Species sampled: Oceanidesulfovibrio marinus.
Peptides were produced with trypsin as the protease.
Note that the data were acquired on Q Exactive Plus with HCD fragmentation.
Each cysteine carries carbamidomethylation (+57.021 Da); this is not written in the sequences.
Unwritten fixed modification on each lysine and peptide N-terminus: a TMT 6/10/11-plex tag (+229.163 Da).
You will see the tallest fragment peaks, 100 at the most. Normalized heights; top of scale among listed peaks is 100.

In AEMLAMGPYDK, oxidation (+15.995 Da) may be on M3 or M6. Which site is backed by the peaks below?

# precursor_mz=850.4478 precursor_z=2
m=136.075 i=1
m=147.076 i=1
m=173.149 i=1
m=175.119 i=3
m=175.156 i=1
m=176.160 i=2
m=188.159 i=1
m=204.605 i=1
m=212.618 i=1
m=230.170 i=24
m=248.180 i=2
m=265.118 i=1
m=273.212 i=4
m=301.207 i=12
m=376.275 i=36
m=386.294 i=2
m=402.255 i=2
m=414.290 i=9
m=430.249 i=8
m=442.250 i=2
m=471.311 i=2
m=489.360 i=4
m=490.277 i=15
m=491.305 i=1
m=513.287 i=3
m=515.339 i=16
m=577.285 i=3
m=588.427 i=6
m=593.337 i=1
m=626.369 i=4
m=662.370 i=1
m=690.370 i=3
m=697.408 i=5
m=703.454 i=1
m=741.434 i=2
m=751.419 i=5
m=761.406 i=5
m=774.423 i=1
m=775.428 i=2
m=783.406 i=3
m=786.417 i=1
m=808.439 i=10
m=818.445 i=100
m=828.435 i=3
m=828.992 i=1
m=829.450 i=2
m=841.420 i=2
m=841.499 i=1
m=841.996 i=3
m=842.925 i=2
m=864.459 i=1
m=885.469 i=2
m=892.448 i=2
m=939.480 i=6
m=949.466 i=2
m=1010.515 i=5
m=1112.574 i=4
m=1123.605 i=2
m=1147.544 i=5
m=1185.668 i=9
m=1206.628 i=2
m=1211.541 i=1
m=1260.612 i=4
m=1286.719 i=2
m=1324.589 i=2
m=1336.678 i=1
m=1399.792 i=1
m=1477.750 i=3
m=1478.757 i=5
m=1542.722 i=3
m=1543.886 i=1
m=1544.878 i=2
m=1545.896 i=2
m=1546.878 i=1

There is a fit between b5+ at 761.406, y6+ at 939.480 and y7+ at 1010.515 and M3, and none between b5+ at 761.406, y6+ at 939.480 and y7+ at 1010.515 and M6. Site = M3; peptide = AEM[Oxidation]LAMGPYDK.

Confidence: confident
Assigned peaks: 376.275 -> y1+; 491.305 -> y2+; 751.419 -> y4+; 808.439 -> y5+; 939.480 -> y6+; 1010.515 -> y7+; 1123.605 -> y8+; 301.207 -> b1+; 430.249 -> b2+; 577.285 -> b3+; 690.370 -> b4+; 761.406 -> b5+; 892.448 -> b6+; 949.466 -> b7+; 513.287 -> b3-CH4SO+; 626.369 -> b4-CH4SO+; 697.408 -> b5-CH4SO+; 885.469 -> b7-CH4SO+; 1260.612 -> b10-CH4SO+; 273.212 -> a1+; 402.255 -> a2+; 662.370 -> a4+; 818.445 -> p-CH4SO++; 136.075 -> immonium Y; 230.170 -> intact tag